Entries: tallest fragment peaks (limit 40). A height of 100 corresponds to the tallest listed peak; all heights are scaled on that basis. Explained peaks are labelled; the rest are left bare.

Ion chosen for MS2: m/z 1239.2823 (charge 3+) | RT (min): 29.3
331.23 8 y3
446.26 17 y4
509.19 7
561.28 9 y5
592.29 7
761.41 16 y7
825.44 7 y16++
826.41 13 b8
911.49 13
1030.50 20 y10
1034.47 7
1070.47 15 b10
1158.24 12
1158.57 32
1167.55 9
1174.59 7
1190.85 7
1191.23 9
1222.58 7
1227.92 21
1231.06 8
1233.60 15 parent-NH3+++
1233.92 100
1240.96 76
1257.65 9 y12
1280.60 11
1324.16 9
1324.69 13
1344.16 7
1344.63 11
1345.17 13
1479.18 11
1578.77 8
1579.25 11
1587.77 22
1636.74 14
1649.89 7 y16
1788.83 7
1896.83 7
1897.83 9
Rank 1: EDGNKPGKEDGNKPGKEDGNGVHVVKPGDTVN(deam)DIAK - 0.90
Monoisotopic mass: 3714.8085 Da; Error: +4.5 ppm; Intensity explained: 22%; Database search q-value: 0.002; Protein: Immunoglobulin G-binding protein A (spa, P38507); Residues: 393-428; Species: Staphylococcus aureus

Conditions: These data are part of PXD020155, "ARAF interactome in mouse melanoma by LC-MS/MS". Sampled organism(s): Mus musculus. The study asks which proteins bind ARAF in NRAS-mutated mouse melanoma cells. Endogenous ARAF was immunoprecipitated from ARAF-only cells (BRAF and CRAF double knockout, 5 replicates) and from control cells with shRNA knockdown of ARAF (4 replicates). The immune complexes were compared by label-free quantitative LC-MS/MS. Sample details: strain: NRAS-mutated mouse melanoma cells; material: cultured melanoma cells; medium: HAM F-12 with 10% fetal bovine serum; extract: anti-ARAF immunoprecipitation, on-bead tryptic digest. Proteins were proteolysed with trypsin. Mass spectrometer Q Exactive HF-X, fragmentation HCD.